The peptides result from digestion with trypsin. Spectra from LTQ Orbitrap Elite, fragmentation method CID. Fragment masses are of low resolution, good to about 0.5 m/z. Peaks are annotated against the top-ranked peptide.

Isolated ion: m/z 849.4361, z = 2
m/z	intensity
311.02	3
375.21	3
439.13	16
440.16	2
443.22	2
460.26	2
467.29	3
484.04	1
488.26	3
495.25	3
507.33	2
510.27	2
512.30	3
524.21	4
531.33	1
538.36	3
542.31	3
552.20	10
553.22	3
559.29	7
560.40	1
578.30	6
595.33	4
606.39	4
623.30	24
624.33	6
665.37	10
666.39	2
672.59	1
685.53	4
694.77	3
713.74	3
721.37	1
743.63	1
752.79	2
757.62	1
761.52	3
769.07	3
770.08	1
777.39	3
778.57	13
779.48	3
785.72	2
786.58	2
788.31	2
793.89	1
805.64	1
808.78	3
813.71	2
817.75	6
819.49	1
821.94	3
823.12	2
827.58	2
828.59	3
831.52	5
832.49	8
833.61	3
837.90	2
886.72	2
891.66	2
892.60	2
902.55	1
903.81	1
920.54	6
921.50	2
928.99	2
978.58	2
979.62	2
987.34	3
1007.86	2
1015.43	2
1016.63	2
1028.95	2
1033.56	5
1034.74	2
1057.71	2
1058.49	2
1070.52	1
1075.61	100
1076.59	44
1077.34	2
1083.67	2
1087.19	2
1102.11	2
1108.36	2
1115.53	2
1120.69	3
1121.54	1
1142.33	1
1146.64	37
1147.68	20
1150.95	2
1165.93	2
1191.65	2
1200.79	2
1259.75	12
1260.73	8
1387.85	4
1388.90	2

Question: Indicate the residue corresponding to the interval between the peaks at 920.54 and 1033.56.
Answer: The gap is 113.02, which matches leucine or isoleucine (L/I), residue mass 113.08.

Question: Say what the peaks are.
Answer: 507.33: y4, 578.30: y5 +A, 665.37: y6 +S, 778.57: y7 +L, 978.58: y9 +SI, 1075.61: y10 +P, 538.36: y10(2+), 1146.64: y11 +A, 1259.75: y12 +I, 1387.85: y13 +Q, 311.02: b2 +M[Oxidation]Y, 439.13: b3 +Q, 552.20: b4 +I, 623.30: b5 +A, 920.54: b8 +PSI, 1033.56: b9 +L, 1120.69: b10 +S, 375.21: y3-18, 606.39: b5-17, 524.21: a4, 595.33: a5, 440.16: b3 M+1, 553.22: b4 M+1, 624.33: b5 M+1, 666.39: y6 M+1, 921.50: b8 M+1, 979.62: y9 M+1, 1034.74: b9 M+1, 1076.59: y10 M+1, 1121.54: b10 M+1, 1147.68: y11 M+1, 1260.73: y12 M+1, 1388.90: y13 M+1

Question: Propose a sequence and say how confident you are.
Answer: M[Oxidation]YQIAPSILSANFAR (confidence 0.99)

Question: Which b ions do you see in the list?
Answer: b2, b3, b4, b5, b8, b9 and b10.

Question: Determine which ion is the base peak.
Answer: The ion observed at m/z 1075.61 is y10. It represents the last 10 residues (PSILSANFAR), charge 1+.